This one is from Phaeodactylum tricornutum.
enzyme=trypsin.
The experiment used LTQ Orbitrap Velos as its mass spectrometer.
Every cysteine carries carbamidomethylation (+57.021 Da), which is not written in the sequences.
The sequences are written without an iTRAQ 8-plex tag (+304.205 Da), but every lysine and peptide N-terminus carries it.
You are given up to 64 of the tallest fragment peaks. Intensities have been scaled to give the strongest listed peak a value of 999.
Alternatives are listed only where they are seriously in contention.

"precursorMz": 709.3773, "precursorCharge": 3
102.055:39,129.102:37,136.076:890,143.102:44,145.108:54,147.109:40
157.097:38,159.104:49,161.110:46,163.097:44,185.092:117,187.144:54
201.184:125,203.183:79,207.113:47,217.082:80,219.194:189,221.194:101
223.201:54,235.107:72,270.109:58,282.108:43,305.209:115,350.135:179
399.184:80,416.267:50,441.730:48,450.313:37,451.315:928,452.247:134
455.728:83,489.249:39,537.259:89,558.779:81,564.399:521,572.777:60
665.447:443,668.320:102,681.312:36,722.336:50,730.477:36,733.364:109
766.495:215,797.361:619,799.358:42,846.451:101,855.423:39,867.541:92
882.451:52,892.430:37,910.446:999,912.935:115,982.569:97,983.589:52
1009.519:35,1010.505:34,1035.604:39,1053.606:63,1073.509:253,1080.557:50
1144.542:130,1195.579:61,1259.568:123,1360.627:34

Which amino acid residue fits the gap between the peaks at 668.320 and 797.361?
Taking the difference yields 129.041, in agreement with glutamate (E), residue mass 129.043.

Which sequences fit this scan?
M[+15.9949]TDEIYAN[+0.9840]TTTIK
Conf.: high

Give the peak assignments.
102.055 is immonium E; 136.076 is immonium Y; 207.113 is internal YA-CO; 217.082 is internal TD; 235.107 is internal YA; 305.209 is cleaved tag; 350.135 is internal YAN[+0.9840]; 451.315 is y1; 452.247 is b1; 564.399 is y2; 665.447 is y3; 668.320 is b3; 733.364 is b4-CH4SO; 766.495 is y4; 797.361 is b4; 846.451 is b5-CH4SO; 867.541 is y5; 882.451 is a5; 892.430 is b5-H2O; 910.446 is b5; 982.569 is y6; 1035.604 is y7-H2O; 1053.606 is y7; 1073.509 is b6; 1144.542 is b7; 1195.579 is b8-CH4SO; 1259.568 is b8; 1360.627 is b9

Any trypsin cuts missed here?
It has none.

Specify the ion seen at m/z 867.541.
You are looking at y5 at m/z 867.541, which corresponds to the last 5 residues (TTTIK), charge 1+.

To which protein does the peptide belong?
UDP-Glucose-Pyrophosphorylase/Phosphoglucomutase (UGP/PGM, B7GE51), residues 618 to 630.